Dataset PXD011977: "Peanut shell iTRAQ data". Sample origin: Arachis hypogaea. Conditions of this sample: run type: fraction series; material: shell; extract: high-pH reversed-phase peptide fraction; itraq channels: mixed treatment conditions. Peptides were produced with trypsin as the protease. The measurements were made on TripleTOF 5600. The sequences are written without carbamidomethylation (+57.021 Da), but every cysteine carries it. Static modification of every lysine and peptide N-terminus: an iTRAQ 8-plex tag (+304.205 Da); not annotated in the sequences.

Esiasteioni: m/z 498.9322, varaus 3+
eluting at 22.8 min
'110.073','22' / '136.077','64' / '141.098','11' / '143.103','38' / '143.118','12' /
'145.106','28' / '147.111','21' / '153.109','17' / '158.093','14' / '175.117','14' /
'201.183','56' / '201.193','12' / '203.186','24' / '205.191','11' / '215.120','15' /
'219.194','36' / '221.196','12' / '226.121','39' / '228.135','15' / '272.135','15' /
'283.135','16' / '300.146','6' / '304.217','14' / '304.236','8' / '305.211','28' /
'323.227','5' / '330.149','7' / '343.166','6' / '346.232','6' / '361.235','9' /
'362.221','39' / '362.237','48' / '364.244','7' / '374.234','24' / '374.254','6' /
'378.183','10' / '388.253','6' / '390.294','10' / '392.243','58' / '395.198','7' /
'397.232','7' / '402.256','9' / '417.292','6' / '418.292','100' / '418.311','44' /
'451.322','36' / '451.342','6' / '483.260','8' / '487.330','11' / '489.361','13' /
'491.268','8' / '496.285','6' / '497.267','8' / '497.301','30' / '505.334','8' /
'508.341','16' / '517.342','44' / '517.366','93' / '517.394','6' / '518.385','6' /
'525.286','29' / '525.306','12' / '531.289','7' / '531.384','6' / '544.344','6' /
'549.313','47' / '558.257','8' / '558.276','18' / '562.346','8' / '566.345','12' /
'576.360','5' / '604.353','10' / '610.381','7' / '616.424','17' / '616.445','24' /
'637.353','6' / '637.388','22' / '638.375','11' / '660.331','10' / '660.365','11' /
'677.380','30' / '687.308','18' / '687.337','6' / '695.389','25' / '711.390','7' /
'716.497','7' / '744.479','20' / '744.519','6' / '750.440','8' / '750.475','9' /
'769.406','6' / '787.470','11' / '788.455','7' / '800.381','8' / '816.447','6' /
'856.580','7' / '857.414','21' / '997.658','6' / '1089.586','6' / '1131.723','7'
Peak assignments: 136.077 is Y immonium; 362.237 is b1; 677.380 is b4-H2O; 497.301 is a2; 305.211 is cleaved tag; 695.389 is b4; 857.414 is y7; 687.308 is y5; 558.276 is y4; 175.117 is y1; 158.093 is y1-NH3; 525.306 is b2; 638.375 is b3; 378.183 is y3-NH3; 800.381 is y6; 395.198 is y3; 610.381 is a3
Proposed peptide: GYIGIEYYGR
Estimated confidence: toss-up
Other candidates: GYLGLEYYGR, long shot; GYIGLEYYGR, long shot
The I/L forms fit the peaks equally well.